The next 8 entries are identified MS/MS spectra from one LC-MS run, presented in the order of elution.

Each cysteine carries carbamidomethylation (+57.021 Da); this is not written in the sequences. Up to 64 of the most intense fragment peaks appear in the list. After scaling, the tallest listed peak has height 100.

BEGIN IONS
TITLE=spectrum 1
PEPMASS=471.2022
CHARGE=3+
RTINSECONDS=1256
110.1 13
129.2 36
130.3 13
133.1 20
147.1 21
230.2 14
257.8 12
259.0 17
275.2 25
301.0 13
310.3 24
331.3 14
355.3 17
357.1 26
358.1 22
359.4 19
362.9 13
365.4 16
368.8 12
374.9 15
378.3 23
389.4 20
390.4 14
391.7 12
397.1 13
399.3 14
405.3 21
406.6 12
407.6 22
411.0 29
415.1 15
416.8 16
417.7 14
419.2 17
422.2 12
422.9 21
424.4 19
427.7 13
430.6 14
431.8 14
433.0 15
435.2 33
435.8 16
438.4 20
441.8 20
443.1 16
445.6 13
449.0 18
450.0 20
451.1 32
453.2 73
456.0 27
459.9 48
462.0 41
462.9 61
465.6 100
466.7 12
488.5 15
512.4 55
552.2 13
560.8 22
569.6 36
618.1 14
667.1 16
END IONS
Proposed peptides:
* CNNPNGHGHNYK	confident
Assignments:
465.6: precursor-H2O+++
512.4: y9++
129.2: y1-H2O
569.6: y10++
275.2: b2
310.3: y2
378.3: y6++
147.1: y1
133.1: a1
424.4: y3
110.1: immonium H

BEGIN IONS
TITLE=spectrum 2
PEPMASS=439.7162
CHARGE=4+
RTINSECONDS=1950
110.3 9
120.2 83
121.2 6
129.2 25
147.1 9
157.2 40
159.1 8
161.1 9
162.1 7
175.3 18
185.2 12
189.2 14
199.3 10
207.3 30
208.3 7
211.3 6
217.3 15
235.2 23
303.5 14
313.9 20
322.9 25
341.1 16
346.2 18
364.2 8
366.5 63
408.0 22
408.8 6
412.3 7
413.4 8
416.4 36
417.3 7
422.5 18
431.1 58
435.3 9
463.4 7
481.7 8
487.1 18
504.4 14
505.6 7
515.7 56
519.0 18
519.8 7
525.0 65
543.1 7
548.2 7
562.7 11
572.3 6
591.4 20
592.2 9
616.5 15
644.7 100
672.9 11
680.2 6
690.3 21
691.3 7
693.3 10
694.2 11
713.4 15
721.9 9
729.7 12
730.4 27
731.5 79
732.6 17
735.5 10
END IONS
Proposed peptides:
* ALLNNSHYYHMAHGK	fairly confident
Assignments:
525.0: y13+++
157.2: a2
422.5: y7++
341.1: y3
185.2: b2
729.7: y12++
672.9: y11++ or b11++
435.3: precursor-H2O++++
147.1: y1
543.1: y5
572.3: y9++
680.2: y6

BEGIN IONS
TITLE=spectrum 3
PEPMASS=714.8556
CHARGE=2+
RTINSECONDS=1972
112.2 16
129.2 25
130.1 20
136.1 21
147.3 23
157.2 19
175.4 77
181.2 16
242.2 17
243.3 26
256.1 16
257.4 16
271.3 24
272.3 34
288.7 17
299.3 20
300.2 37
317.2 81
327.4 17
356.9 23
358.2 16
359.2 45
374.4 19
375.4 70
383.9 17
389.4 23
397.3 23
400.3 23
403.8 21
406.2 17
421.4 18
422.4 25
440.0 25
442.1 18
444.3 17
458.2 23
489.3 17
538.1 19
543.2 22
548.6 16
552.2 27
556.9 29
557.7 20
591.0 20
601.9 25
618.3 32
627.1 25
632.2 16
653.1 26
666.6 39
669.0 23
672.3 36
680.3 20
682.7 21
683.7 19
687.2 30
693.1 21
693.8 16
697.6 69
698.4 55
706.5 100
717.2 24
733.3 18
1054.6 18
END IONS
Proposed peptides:
* RCPPGGSVQDSLR	fairly confident
Assignments:
317.2: b2
175.4: y1
375.4: y3
359.2: y6++
300.2: b2-NH3
618.3: y5
556.9: y11++
129.2: a1
271.3: y2-NH3
397.3: b3-NH3
299.3: b2-H2O
157.2: y1-H2O
1054.6: b10

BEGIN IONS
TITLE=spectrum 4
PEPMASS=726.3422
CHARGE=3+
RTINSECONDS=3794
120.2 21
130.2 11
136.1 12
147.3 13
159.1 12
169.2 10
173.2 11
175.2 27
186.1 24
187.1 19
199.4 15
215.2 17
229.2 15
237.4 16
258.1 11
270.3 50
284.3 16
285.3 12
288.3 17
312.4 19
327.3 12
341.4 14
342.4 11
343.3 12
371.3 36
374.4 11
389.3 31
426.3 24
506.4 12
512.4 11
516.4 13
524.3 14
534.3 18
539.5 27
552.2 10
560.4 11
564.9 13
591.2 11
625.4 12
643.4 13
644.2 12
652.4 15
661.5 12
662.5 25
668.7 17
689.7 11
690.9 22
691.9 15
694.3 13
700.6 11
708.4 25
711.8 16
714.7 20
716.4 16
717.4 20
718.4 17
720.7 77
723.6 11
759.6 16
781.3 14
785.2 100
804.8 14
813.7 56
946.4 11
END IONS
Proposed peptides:
* SSLTYGPGEGTWCELLNHR	confident
Assignments:
785.2: y13++
720.7: precursor-H2O+++
813.7: y14++
270.3: b3-H2O or y4++
371.3: b4-H2O
389.3: b4
175.2: y1 or b2
539.5: y4
426.3: y3
312.4: y2
534.3: b5-H2O
288.3: b3
652.4: y5
643.4: y10++
136.1: immonium Y
159.1: immonium W

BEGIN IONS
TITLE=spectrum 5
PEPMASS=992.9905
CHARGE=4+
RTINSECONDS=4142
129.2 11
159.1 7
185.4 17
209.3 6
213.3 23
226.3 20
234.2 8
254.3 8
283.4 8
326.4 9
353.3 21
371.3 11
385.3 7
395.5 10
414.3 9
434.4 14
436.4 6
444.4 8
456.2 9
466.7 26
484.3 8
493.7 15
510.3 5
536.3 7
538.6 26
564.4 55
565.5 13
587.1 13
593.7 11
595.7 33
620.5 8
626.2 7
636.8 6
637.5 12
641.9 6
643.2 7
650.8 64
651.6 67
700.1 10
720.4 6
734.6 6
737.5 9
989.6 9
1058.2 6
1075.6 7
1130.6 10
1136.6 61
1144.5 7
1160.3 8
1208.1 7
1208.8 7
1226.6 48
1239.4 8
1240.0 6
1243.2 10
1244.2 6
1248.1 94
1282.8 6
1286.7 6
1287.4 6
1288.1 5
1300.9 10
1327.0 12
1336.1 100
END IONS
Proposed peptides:
* KVQHAPPEMGPQPSAEASWQFFMSDKPLNLSVSLSK	fairly confident
Assignments:
1248.1: y34+++
650.8: b12++ or y12++
564.4: b5
538.6: b10++
434.4: y4
565.5: b5 iso1
587.1: b11++
593.7: y11++
129.2: y1-H2O
1243.2: y22++
1300.9: y12
620.5: y6
234.2: y2
444.4: b8++
1075.6: b10
159.1: immonium W
1286.7: y23++

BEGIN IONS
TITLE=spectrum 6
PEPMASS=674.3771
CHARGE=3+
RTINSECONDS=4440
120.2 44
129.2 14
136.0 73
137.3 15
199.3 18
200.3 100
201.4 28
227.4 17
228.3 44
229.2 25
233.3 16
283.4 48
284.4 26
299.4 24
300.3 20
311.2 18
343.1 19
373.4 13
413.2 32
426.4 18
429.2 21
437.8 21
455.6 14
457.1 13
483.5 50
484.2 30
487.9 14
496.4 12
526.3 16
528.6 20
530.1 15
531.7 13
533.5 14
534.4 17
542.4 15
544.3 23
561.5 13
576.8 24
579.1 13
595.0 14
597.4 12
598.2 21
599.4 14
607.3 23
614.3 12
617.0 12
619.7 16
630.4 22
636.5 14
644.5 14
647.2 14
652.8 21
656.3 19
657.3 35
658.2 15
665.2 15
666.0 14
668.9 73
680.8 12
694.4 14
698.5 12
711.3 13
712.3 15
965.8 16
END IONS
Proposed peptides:
* NLAADLLLMTPGSEVHLVK	confident
Assignments:
200.3: a2
483.5: y9++
228.3: b2
413.2: b8++
299.4: b3
656.3: y12++
965.8: y9
129.2: y1-H2O
496.4: y4

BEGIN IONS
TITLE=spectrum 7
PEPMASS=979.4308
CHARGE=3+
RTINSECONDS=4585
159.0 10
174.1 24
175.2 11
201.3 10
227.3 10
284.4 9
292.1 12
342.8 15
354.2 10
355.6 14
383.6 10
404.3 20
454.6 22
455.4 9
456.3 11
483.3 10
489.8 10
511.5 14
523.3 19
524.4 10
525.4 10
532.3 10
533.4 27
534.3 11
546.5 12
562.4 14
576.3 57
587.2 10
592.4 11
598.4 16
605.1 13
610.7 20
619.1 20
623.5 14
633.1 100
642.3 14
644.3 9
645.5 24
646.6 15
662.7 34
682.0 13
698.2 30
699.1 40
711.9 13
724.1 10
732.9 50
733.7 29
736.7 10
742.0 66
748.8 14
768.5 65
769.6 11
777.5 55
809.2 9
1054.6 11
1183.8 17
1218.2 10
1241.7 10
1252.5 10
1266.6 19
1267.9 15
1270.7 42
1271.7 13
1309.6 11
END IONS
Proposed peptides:
* [Acetyl]-MAPEDHYHQLMSALSEASSFEETQR	confident
Assignments:
633.1: b10++
742.0: b12++
768.5: b13-H2O++
576.3: b9++
777.5: b13++
732.9: b12-H2O++ or y19-H2O+++
1270.7: y11
662.7: y5
698.2: b11++
533.4: y4
645.5: y5-NH3
174.1: b1
404.3: y3
1183.8: y10
1271.7: y11 iso1
592.4: y10++
534.3: y4 iso1
1054.6: y9
644.3: y5-H2O

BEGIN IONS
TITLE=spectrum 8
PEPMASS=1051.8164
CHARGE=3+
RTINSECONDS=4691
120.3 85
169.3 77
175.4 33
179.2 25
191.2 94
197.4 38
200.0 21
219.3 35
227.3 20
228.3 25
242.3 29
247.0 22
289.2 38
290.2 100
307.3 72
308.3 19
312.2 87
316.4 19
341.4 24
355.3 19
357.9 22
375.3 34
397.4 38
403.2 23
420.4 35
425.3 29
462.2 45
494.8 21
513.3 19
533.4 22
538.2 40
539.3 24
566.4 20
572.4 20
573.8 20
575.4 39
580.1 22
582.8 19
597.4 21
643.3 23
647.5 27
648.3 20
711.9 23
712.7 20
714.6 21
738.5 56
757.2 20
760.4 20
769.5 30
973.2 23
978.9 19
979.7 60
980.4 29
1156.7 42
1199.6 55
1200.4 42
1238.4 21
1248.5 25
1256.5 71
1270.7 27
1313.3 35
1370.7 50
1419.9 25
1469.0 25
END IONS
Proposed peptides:
* AFPVDLLDNCTHEELENSSEDYLSSLR	fairly confident
Assignments:
191.2: a2
120.3: immonium F
1256.5: y21++
738.5: y6
1199.6: y20++
462.2: y4
1156.7: y10
575.4: y5
219.3: b2
375.3: y3
175.4: y1
1270.7: y11
1419.9: y24++
643.3: b6
757.2: y13++ or b13++
316.4: b3

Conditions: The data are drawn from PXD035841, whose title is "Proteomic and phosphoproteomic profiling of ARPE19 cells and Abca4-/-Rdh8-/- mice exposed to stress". The study's record names Homo sapiens and Mus musculus. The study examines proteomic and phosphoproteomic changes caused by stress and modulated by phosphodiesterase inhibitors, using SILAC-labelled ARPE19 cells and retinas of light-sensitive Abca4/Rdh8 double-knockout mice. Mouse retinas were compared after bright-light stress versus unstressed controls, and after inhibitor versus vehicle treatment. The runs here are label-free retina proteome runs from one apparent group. Conditions of this sample: genotype: Abca4-/-Rdh8-/- double knockout; material: retina. Proteins were cut into peptides with trypsin. Tandem mass spectra were obtained on Orbitrap Fusion Lumos by means of HCD fragmentation. Expect fragment mass errors of up to 0.5 m/z.